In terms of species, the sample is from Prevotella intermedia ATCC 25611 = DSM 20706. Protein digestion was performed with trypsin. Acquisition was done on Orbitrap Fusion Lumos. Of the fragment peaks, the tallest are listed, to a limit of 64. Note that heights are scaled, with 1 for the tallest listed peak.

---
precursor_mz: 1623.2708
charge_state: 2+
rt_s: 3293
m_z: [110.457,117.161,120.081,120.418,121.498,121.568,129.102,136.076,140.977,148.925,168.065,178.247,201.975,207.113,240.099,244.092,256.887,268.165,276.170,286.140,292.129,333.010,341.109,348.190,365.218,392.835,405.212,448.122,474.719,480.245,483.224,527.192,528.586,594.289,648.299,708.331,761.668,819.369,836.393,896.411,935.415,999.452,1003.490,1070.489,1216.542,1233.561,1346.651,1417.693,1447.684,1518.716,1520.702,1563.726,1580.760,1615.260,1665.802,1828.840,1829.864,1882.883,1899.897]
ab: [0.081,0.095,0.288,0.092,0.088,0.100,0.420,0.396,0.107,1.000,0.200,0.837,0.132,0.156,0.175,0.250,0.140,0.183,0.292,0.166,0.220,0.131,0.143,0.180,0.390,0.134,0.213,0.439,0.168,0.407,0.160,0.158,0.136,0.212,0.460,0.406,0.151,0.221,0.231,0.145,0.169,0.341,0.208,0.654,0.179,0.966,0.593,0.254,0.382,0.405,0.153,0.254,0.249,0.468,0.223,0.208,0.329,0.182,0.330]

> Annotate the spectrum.
y3 +FAK: 365.218
y4 +D: 480.245
y5 +N: 594.289
y6 +N: 708.331
y7 +Q: 836.393
y8 +Y: 999.452
y9 +A: 1070.489
y12 +TIY: 1447.684
y13 +A: 1518.716
y14 +F: 1665.802
y15 +Y: 1828.840
b2 +FK: 276.170
b3 +E: 405.212
b5 +QD: 648.299
b8 +QNL: 1003.490
b10 +TE: 1233.561
b11 +I: 1346.651
b12 +A: 1417.693
b13 +Y: 1580.760
b16 +FAT: 1899.897
y1-H2O: 129.102
y3-NH3: 348.190
y7-NH3: 819.369
b10-NH3: 1216.542
b13-NH3: 1563.726
b16-NH3: 1882.883
internal QD: 244.092
internal YQ: 292.129
internal YFAT: 483.224
imm(F): 120.081
imm(Y): 136.076

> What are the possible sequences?
FKEQDQNLTEIAYFATIYAYQNNDFAK
Reliability: very strong, 99%

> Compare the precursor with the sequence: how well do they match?
The calculated m/z comes out at 1623.2749, for an error of -2.5 ppm.

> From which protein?
TPR domain protein (CUB97_02315, A0A0S3UIL2), residues 177 to 203 (not unique: other genes encoding it, 9).